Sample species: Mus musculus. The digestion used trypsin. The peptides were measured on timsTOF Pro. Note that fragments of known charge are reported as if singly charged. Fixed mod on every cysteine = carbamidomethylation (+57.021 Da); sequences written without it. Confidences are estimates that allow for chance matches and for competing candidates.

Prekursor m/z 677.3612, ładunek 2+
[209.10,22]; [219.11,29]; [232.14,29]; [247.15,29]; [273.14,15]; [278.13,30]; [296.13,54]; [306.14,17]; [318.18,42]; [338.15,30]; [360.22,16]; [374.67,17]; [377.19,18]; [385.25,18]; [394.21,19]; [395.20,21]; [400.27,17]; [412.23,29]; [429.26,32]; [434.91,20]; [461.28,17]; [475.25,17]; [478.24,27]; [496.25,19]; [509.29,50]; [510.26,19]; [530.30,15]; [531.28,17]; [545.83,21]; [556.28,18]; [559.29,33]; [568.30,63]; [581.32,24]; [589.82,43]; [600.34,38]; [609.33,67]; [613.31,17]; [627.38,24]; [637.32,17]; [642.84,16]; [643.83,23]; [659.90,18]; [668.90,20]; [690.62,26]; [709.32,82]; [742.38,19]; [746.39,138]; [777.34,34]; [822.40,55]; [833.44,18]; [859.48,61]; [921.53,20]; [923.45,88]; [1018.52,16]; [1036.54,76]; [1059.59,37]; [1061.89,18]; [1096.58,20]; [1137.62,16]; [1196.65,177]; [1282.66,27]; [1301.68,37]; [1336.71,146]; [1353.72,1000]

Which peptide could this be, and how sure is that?
AFVLTLCHHQK [firm]

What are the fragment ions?
1353.72 = p, 923.45 = y_7, 709.32 = y_5, 1036.54 = y_8, 568.30 = y_9^2, 822.40 = y_6, 318.18 = b_3, 559.29 = y_9-H2O^2, 412.23 = y_3, 219.11 = b_2, 1282.66 = y_10, 627.38 = b_6-H2O, 395.20 = y_3-NH3, 510.26 = y_8-NH3^2, 1018.52 = y_8-H2O

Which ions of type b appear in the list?
b2 and b3.